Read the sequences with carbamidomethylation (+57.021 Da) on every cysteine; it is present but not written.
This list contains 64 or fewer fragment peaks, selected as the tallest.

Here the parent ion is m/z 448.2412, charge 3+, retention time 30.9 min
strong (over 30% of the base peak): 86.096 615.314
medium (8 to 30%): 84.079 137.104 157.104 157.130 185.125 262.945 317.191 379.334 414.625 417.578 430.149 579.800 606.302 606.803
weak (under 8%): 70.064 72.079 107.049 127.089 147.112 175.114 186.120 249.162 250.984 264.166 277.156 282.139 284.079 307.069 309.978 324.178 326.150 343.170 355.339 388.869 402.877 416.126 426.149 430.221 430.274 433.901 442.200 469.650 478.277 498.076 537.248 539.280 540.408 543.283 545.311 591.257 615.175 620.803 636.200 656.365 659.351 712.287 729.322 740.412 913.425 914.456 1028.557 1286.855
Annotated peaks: {"317.191": "y3", "430.274": "y4", "545.311": "y5", "659.351": "y6", "579.800": "y10(2+)", "615.314": "y11(2+)", "185.125": "b2", "913.425": "b8", "606.302": "y11-18(2+)", "606.803": "y11-17(2+)", "282.139": "b3-18", "157.130": "a2", "343.170": "ADR internal", "72.079": "V immonium", "86.096": "L/I immonium"}
Interpretation: IADRVENDLAAR - firm
Mods: none; Formula: C55H95N19O20; Monoisotopic mass: 1341.7001 Da; Intensity explained: 53%; Backbone bonds with an ion: 6 of 11; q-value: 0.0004; Neutral mass: 1341.702 Da

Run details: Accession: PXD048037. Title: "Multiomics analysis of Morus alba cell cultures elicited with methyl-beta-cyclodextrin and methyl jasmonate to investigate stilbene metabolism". The sample analysed here came from Morus alba. Conditions of this sample: material: suspension culture cells; extract: total protein, phenol extraction, tryptic digest. Cleaved with trypsin. Fragmentation: CID; instrument: 6550 iFunnel Q-TOF LC/MS.